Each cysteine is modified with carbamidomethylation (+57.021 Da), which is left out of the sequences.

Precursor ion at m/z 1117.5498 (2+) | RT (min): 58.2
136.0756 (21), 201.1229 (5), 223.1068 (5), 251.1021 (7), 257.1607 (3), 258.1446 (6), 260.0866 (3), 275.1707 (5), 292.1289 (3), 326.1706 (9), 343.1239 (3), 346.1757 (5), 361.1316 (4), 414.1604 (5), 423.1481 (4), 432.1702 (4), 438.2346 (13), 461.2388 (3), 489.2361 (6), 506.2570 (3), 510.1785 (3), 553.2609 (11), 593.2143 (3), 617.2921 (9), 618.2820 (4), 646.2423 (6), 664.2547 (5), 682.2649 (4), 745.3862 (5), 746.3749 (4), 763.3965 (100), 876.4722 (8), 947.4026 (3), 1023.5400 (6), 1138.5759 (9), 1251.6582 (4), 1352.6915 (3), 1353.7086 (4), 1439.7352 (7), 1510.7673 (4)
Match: ISYSGDTASTIDFIPLDYQK (confidence 0.99)
Elemental formula: C101H152N22O35
Theoretical neutral mass: 2233.0790 Da
Explained intensity: 84%
Bonds covered: 11 of 19
Neutral mass: 2233.085 Da
Stretches of unproven order: I1-S2, Y3-T7, S9-T10, P15-L16, Q19-K20
Peak annotations: 275.1707 y2+ | 438.2346 y3+ | 553.2609 y4+ | 763.3965 y6+ | 876.4722 y7+ | 1023.5400 y8+ | 1138.5759 y9+ | 1251.6582 y10+ | 1439.7352 y12+ | 1510.7673 y13+ | 201.1229 b2+ | 257.1607 y2-H2O+ | 258.1446 y2-NH3+ | 745.3862 y6-H2O+ | 746.3749 y6-NH3+ | 346.1757 b3-H2O+ | 223.1068 int. SY-CO | 251.1021 int. SY | 260.0866 int. SGD | 292.1289 int. YQ | 326.1706 int. PLD | 361.1316 int. SGDT | 423.1481 int. YSGD | 489.2361 int. PLDY | 617.2921 int. PLDYQ | 136.0756 imm(Y)

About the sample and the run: Proteins were cut into peptides with trypsin. The peptide ions were fragmented by HCD; the mass spectrometer was Q Exactive.